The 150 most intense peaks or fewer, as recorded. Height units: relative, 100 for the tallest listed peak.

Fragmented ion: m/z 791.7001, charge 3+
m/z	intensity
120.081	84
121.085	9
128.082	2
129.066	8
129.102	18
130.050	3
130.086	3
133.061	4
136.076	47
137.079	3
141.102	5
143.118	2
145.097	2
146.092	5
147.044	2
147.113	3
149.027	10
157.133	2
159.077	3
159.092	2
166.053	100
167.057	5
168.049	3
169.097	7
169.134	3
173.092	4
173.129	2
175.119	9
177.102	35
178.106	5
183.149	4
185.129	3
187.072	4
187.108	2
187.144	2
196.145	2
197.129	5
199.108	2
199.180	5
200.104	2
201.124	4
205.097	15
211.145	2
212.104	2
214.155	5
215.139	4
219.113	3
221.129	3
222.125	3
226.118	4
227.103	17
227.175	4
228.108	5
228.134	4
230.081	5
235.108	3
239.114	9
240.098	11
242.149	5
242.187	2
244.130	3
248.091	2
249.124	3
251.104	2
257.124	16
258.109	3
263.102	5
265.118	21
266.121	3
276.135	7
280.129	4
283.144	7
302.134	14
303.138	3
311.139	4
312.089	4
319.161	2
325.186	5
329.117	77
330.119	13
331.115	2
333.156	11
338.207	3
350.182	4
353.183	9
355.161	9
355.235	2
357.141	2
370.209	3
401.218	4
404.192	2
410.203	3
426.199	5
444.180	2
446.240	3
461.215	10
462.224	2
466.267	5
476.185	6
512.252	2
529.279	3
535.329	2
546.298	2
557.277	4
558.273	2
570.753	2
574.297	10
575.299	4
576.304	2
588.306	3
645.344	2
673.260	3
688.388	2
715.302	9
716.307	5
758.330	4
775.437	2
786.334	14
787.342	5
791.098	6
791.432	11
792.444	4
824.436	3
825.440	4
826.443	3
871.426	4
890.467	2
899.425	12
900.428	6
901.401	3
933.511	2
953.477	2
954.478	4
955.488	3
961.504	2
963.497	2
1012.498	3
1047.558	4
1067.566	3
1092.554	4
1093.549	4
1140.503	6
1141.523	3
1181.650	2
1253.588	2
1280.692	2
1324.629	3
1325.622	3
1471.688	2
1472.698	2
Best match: GFQQILAGEYDHLPEQAFYM(ox)
Estimated confidence: 0.85
Modified residues: oxidation on M20
Calculated mass: 2372.0783 Da
Share of listed intensity explained: 60%
Backbone bonds with an ion: 8 of 19
Species: Mus musculus
Specificity: one end was not made by the enzyme
Peak annotations: 120.081 (immonium F); 121.085 (immonium F isotope); 129.066 (int(AG)); 136.076 (immonium Y); 137.079 (immonium Y isotope); 157.133 (int(LA-CO)); 159.077 (int(GE-CO)); 166.053 (y1); 167.057 (y1 isotope); 177.102 (a2); 178.106 (a2 isotope); 183.149 (int(LP-CO)); 185.129 (int(LA)); 187.072 (int(GE)); 199.108 (int(PE-CO)); 199.180 (int(IL-CO)); 200.104 (int(QA)); 205.097 (b2); 211.145 (int(LP)); 214.155 (int(QI-CO)); 219.113 (int(AF)); 227.103 (int(PE)); 227.175 (int(IL)); 228.108 (int(PE) isotope); 240.098 (int(EQ-H2O)); 242.149 (int(QI)); 257.124 (int(QQ)); 258.109 (int(EQ)); 265.118 (y2-CH4SO); 266.121 (y2-CH4SO isotope); 276.135 (int(FQ)); 283.144 (int(FY-CO)); 311.139 (int(FY)); 329.117 (y2); 330.119 (y2 isotope); 333.156 (b3); 355.161 (int(PEQ)); 355.235 (int(QIL)); 370.209 (int(QQI)); 404.192 (int(FQQ)); 426.199 (int(PEQA)); 461.215 (b4); 476.185 (y3); 557.277 (b5-NH3); 574.297 (b5); 575.299 (b5 isotope); 576.304 (b5 2nd isotope); 715.302 (y11 2+)

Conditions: Species of origin: Mus musculus. Experimental condition: material: kidney mitochondrial membranes; genotype: wild type; health: healthy; time: age 4-5 weeks. Proteins were cut into peptides with trypsin. Note that the data were acquired on Q Exactive HF with HCD fragmentation.